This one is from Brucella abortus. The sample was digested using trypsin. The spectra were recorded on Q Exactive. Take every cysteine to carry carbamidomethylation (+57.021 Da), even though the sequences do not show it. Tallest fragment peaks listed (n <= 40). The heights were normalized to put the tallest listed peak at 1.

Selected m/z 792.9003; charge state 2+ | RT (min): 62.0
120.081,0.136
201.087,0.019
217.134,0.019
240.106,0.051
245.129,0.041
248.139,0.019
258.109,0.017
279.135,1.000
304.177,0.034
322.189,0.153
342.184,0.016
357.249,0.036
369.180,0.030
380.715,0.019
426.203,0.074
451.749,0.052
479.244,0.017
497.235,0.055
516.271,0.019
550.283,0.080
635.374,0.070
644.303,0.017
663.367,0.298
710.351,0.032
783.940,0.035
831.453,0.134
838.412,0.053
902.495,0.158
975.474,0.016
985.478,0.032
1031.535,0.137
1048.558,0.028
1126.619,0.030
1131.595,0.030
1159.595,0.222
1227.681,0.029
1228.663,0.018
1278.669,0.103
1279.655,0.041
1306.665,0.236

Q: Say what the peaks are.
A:
m/z 279.14: y2 +PY
m/z 426.20: y3 +F
m/z 322.19: b3 +AIH
m/z 550.28: b5 +PM
m/z 663.37: b6 +L
m/z 380.72: b7++ +P
m/z 831.45: b8 +A
m/z 902.50: b9 +A
m/z 451.75: b9++
m/z 1031.54: b10 +E
m/z 516.27: b10++
m/z 1159.60: b11 +Q
m/z 1306.67: b12 +F
m/z 304.18: b3-H2O
m/z 635.37: a6
m/z 1131.60: a11
m/z 1278.67: a12
m/z 201.09: internal AE
m/z 217.13: internal FP-CO
m/z 245.13: internal FP
m/z 258.11: internal EQ
m/z 342.18: internal PML
m/z 369.18: internal PAAE
m/z 479.24: internal IHPM
m/z 497.24: internal PAAEQ
m/z 644.30: internal PAAEQF
m/z 120.08: Imm-F

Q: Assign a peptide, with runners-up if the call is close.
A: AIHPMLPAAEQFPY
Assignment confidence: near certain
Alternatives: none

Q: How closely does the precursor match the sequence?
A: Since the calculated m/z is 792.8976, the error works out to +3.4 ppm.

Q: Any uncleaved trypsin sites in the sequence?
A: Zero missed sites.

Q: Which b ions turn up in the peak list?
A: b3, b5, b6, b7, b8, b9, b10, b11 and b12.

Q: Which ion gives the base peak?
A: The peak at m/z 279.135 is assigned to y2, which represents the last 2 residues (PY), charge 1+.